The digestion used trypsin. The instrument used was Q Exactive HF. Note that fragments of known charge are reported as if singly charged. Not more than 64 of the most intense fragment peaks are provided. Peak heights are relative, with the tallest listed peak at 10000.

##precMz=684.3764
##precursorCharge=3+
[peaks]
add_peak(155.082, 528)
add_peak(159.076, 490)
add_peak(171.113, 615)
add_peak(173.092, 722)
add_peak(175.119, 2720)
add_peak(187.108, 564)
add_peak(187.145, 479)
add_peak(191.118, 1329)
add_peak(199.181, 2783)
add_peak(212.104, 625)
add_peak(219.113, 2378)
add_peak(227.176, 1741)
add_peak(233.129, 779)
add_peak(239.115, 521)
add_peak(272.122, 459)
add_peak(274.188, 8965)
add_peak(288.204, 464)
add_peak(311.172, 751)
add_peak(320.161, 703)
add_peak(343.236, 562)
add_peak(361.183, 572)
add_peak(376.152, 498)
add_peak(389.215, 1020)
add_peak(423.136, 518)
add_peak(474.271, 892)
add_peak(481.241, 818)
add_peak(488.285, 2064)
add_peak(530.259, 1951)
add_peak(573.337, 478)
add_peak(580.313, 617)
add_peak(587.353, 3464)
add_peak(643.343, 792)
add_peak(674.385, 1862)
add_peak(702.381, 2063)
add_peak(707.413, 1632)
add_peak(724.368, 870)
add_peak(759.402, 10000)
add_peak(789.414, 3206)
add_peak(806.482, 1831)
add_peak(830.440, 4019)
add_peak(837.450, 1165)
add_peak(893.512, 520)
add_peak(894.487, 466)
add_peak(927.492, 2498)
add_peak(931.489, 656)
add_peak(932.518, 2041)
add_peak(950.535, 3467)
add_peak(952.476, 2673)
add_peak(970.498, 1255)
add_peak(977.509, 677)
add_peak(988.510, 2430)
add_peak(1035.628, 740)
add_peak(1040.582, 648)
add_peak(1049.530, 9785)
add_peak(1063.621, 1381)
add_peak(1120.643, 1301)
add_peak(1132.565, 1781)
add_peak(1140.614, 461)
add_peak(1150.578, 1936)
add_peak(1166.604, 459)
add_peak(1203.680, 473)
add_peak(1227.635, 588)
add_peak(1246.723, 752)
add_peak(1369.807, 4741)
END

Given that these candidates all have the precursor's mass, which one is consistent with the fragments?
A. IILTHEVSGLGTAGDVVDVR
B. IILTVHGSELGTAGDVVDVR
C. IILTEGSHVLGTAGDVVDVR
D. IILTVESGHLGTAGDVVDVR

Final answer: A, IILTHEVSGLGTAGDVVDVR. Matched b and y ions: 17 for A, 14 for B, 14 for C and 14 for D.

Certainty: confident
Fragment annotation: y1+ = 175.119; y2+ = 274.188; y3+ = 389.215; y4+ = 488.285; y5+ = 587.353; y6+ = 702.381; y7+ = 759.402; y8+ = 830.440; y9+ = 931.489; y10+ = 988.510; b2+ = 227.176; b6+ = 707.413; b7+ = 806.482; b8+ = 893.512; b9+ = 950.535; b10+ = 1063.621; b11+ = 1120.643; y10-H2O+ = 970.498; y12-H2O+ = 1140.614; y13-H2O+ = 1227.635; b9-H2O+ = 932.518; b12-H2O+ = 1203.680; a2+ = 199.181; a10+ = 1035.628; int(TA-H2O) = 155.082; int(GT) = 159.076; int(GL) = 171.113; int(TA) = 173.092; int(VS) = 187.108; int(TH) = 239.115; int(LTHE) = 481.241